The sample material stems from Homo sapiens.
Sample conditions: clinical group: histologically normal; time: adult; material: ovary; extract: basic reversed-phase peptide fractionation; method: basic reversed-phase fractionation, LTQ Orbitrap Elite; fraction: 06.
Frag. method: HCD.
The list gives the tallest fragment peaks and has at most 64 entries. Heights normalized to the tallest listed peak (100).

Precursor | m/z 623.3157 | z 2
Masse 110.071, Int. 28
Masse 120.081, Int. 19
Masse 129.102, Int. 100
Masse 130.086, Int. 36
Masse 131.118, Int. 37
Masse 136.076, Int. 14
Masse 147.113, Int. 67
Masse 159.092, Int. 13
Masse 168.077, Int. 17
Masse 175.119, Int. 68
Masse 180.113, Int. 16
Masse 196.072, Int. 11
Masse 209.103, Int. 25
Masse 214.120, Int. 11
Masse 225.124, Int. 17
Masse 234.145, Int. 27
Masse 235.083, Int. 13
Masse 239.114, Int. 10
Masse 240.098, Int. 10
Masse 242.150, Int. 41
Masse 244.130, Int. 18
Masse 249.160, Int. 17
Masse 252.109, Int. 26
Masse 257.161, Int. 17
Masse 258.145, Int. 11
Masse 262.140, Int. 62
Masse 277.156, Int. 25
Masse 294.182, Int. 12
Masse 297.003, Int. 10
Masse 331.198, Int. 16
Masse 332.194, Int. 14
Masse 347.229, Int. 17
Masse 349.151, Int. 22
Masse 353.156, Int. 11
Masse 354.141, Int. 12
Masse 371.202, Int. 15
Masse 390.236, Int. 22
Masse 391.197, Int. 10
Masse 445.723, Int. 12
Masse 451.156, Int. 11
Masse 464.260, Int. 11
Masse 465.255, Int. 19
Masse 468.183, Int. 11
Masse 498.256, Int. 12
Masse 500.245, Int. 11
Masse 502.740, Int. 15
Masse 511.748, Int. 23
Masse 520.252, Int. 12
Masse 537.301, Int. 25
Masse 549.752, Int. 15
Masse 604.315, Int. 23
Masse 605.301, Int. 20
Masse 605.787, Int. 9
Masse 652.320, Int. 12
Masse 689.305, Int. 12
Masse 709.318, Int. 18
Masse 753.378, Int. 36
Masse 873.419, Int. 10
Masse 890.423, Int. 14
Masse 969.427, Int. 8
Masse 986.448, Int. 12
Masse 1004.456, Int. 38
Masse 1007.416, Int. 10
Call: LQNHTDFKDK (confidence 99%)
Modifications: none; Calculated monoisotopic mass: 1244.6149 Da; Bonds covered: 8 of 9; Protein: Histone-arginine methyltransferase CARM1 (CARM1, Q86X55); Species: Homo sapiens; Measured neutral mass: 1244.617 Da; Residues the ladder does not order: L1-Q2
Explained peaks:
110.071 imm(H)
120.081 imm(F)
129.102 y1-H2O
130.086 y1-NH3
147.113 y1
225.124 b2-NH3
242.150 b2
244.130 y2-H2O
262.140 y2
353.156 NHT internal
354.141 HTD internal
390.236 y3
391.197 DFK internal
445.723 y7 2+
468.183 NHTD internal
502.740 y8 2+
537.301 y4
652.320 y5
709.318 b6
753.378 y6
873.419 y7-NH3
890.423 y7